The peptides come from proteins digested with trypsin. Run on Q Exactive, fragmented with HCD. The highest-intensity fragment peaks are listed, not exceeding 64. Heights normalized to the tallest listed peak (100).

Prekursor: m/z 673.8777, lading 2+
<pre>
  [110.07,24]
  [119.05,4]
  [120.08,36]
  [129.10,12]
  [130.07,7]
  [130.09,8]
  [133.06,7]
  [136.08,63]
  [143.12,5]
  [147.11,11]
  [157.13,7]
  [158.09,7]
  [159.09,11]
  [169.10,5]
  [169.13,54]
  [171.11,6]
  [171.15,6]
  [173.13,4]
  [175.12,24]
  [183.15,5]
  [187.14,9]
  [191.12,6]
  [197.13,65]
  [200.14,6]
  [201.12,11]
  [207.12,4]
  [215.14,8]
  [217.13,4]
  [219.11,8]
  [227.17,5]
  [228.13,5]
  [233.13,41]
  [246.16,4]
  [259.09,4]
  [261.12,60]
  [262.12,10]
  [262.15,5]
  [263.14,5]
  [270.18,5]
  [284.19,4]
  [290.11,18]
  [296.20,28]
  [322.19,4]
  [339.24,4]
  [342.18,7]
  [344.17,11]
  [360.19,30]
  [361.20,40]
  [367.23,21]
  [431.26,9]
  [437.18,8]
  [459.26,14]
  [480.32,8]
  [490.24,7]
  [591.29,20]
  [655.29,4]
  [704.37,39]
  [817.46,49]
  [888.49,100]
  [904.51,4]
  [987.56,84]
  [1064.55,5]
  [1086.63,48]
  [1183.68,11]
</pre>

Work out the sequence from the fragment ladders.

For the precursor at m/z 673.8777 in charge state 2+, the neutral mass is 1345.741 Da.

y ions: C-terminus first, starting mass water plus a proton (19.018):
y1 175.12: +156.10 = R
y2 361.20: +186.08 = W
y3 490.24: +129.04 = E
y4 591.29: +101.05 = T
y5 704.37: +113.08 = L/I
y6 817.46: +113.09 = L/I
y7 888.49: +71.03 = A
y8 987.56: +99.07 = V
y9 1086.63: +99.07 = V
y10 1183.68: +97.05 = P
Interval from the last y ion to the full peptide (MH+): 163.07 = Y

Beginning at a proton (1.007), read the b ions from the N-terminus:
b2 261.12: +260.11 = perhaps L/I + M(+15.99), or P + Y (order unknown)
b3 360.19: +99.07 = V
b4 459.26: +99.07 = V

The peptide that matches is YPVVALITEWR, with a calculated mass of 1345.739 Da. Caveat: nothing in these steps tells L from I.

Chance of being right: 99%
Assignments: 136.08 imm. Y, 143.12 internal VA-CO, 158.09 y1-NH3, 159.09 imm. W, 169.13 internal PV-CO, 171.11 internal VA, 175.12 y1, 187.14 internal IT-CO, 197.13 internal PV, 215.14 internal IT, 227.17 internal LI, 233.13 a2, 261.12 b2, 270.18 internal VVA, 296.20 internal PVV, 342.18 b3-H2O, 344.17 y2-NH3, 360.19 b3, 361.20 y2, 367.23 internal PVVA, 431.26 a4, 459.26 b4, 480.32 internal PVVAL, 490.24 y3, 591.29 y4, 704.37 y5, 817.46 y6, 888.49 y7, 987.56 y8, 1086.63 y9, 1183.68 y10